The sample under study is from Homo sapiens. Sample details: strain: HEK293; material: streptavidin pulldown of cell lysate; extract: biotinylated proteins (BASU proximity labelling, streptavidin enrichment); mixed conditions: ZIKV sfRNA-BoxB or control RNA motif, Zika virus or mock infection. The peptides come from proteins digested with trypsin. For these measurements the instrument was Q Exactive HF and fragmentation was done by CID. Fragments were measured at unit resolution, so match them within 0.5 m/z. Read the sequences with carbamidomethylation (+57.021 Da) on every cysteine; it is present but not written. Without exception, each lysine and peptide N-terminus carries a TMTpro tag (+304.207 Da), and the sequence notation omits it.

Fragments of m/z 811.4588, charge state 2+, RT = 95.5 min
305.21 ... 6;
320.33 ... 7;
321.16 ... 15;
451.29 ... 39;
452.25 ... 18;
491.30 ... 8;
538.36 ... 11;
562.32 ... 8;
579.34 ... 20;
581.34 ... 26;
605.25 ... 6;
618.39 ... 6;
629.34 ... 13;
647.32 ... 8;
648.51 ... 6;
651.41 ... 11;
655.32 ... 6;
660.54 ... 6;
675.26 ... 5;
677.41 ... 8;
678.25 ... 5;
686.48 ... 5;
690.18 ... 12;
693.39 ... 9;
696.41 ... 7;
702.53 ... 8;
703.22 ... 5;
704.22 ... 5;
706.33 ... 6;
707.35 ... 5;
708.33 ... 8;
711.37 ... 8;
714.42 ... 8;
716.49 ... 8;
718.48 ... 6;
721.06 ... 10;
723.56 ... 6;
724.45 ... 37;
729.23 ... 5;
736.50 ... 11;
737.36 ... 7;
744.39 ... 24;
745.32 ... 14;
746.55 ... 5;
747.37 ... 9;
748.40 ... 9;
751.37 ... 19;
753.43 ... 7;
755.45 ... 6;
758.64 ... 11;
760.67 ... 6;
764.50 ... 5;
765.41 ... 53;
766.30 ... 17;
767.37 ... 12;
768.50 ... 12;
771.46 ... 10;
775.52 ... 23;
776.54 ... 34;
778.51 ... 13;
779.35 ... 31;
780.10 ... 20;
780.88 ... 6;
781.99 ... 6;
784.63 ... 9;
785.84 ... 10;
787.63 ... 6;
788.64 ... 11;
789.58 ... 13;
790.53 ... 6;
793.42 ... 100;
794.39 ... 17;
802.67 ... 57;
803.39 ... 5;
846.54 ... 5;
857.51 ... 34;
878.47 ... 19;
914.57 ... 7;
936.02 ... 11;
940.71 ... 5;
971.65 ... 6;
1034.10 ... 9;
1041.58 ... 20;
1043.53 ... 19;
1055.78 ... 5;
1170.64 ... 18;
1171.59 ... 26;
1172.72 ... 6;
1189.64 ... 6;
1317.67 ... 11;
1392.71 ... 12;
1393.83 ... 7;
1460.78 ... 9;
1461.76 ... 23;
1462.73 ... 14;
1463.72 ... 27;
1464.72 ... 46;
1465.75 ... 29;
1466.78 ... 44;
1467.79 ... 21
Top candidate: FEYIGEQK
Estimated confidence: 99%
Alternative assignments: none close
Mods: only the fixed ones
Elemental formula: C63[13C]14H118N12[15N]4O21
Error: +1.4 ppm
Explained intensity: 31%
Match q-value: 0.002
From protein: SH3 domain-containing protein 19 (SH3D19, Q5HYK7)
Observed mass: 1620.903 Da
Peak identities: y1 = 451.29, y2 = 579.34, y3 = 708.33, y4 = 765.41, y5 = 878.47, y6 = 1041.58, y7 = 1170.64, b1 = 452.25, b2 = 581.34, b3 = 744.39, b4 = 857.51, b5 = 914.57, b6 = 1043.53, b7 = 1171.59, y2-NH3 = 562.32, y4-H2O = 747.37, a3 = 716.49, precursor-H2O++ = 802.67, b3 isotope = 745.32, y4 isotope = 766.30, b7 isotope = 1172.72